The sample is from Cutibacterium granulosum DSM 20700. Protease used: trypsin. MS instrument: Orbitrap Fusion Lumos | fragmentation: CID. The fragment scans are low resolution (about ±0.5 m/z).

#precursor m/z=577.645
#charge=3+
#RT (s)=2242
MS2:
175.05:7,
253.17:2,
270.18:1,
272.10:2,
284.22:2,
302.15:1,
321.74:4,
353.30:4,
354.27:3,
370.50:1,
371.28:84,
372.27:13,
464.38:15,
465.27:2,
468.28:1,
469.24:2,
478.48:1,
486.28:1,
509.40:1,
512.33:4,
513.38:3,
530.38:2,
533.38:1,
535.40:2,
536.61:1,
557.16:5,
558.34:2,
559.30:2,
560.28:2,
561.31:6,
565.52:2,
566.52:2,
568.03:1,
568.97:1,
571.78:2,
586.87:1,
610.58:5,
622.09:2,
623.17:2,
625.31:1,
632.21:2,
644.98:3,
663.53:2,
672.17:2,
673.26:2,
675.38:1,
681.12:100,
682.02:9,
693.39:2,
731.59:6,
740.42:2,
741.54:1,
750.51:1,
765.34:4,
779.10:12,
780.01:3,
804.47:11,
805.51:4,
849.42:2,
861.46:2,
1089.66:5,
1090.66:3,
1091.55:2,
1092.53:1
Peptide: LRLEYEGLDRDPVR, 0.99
Formula: C75H123N23O24 | Theoretical neutral mass: 1729.9111 Da | Intensity explained: 73% | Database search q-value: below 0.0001 | Protein match: Protein RhsD (H641_09733, U1ETF4) | Location: 268-281
Peak identities:
* 175.05 = y1
* 253.17 = b2-NH3
* 321.74 = y5++
* 353.30 = y3-H2O
* 371.28 = y3
* 372.27 = y3 isotope
* 464.38 = y8++
* 512.33 = b4
* 610.58 = y10++
* 681.12 = b11++
* 731.59 = y12++
* 779.10 = b13++
* 804.47 = b6
* 805.51 = b6 isotope
* 861.46 = b7
* 1089.66 = b9
* 1090.66 = b9 isotope